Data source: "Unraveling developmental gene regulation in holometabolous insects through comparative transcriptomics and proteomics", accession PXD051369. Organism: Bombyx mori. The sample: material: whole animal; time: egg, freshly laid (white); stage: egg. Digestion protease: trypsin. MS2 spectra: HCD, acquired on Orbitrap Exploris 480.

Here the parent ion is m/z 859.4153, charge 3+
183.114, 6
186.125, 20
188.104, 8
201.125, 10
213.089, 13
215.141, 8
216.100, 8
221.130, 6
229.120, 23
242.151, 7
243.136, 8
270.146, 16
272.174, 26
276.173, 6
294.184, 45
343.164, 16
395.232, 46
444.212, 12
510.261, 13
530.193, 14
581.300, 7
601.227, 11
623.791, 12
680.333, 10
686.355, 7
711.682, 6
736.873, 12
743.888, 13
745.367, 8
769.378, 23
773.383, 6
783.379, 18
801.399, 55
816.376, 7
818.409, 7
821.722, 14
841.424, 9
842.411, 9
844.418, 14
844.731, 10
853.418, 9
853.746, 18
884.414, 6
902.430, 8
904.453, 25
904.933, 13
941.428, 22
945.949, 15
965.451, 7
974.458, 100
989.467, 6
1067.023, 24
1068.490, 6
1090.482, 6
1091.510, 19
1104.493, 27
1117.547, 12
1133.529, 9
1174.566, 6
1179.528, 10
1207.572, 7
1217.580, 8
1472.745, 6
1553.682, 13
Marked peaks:
y2 294.184
y3 395.232
y4 510.261
y5 581.300
y7 769.378
y8 884.414
y9 941.428
y10 1104.493
y11 1217.580
y13 2+ 743.888
y14 2+ 801.399
y16 2+ 902.430
y17 2+ 945.949
y18 2+ 974.458
y19 2+ 1067.023
y20 2+ 1117.547
y20 3+ 745.367
y21 2+ 1174.566
y21 3+ 783.379
y22 3+ 821.722
b2 229.120
b3 343.164
b4 444.212
b6 686.355
b7 773.383
b10 1090.482
b11 2+ 623.791
b12 2+ 680.333
b13 1472.745
b13 2+ 736.873
b14 2+ 818.409
b20 2+ 1091.510
y2-H2O 276.173
y18-H2O 2+ 965.451
b8-H2O 842.411
b18-H2O 2+ 989.467
b21-NH3 2+ 1133.529
a2 201.125
parent-H2O 3+ 853.418
parent-NH3 3+ 853.746
internal NT-CO 188.104
internal NT 216.100
Best hit: LDNTK(cam)GSSDDRIIYGDSTADTFK - probable, 90%
Elemental formula: C108H170N30O43; Theoretical neutral mass: 2575.2038 Da; Error: +7.9 ppm; Bond coverage: 19 of 22; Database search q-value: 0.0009; Neutral mass: 2575.224 Da; Residues whose order the peaks leave open: S8-D9, S17-T18, F22-K23